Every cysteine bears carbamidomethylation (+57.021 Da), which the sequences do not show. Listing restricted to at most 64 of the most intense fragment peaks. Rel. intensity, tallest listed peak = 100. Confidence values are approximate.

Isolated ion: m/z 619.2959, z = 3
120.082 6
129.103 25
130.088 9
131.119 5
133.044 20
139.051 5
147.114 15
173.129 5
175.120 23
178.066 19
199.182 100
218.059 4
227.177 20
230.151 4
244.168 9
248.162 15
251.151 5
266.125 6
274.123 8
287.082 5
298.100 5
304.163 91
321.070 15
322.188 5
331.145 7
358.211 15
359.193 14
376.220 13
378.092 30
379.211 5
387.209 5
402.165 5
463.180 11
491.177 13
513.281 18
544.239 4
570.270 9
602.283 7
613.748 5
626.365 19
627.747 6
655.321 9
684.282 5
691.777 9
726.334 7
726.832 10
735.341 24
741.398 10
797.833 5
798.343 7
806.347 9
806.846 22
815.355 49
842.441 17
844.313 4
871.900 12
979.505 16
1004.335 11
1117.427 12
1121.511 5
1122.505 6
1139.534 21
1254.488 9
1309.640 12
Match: IICCGICHTDLHQTK, 0.99
Formula: C76H126N24O24S3 | Monoisotopic mass: 1854.8539 Da | Mass error: +6.4 ppm | Protein: Cinnamyl alcohol dehydrogenase 5 (CAD5, O49482) | Taxon: Arabidopsis thaliana | Residues whose order the peaks leave open: G5-I6
Ion assignments: y1-H2O+ (129.103); y1-NH3+ (130.088); imm C(cam) (133.044); y1+ (147.114); a2+ (199.182); int(CG) (218.059); b2+ (227.177); y2-H2O+ (230.151); y2+ (248.162); int(LH) (251.151); int(HQ) (266.125); int(IC) (274.123); int(CH) (298.100); int(CC) (321.070); int(CGI) (331.145); y3-H2O+ (358.211); y3-NH3+ (359.193); y3+ (376.220); int(CCG) (378.092); int(LHQ) (379.211); b3+ (387.209); int(ICCG) (491.177); y4+ (513.281); y9++ (570.270); y5+ (626.365); y11++ (655.321); y12-H2O++ (726.334); y12-NH3++ (726.832); y12++ (735.341); y6+ (741.398); y13-H2O++ (806.347); y13-NH3++ (806.846); y13++ (815.355); y7+ (842.441); y14++ (871.900); y8+ (979.505); y9-NH3+ (1122.505); y9+ (1139.534); y11+ (1309.640)

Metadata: The biological material was derived from Arabidopsis thaliana. Sample details: strain: Col-0; genotype: wild type; material: seedlings (cotyledons); treatment: lincomycin; time: 6 days after sowing; extract: soluble protein fraction. The peptides result from digestion with trypsin. What were the spectra measured on? Q Exactive.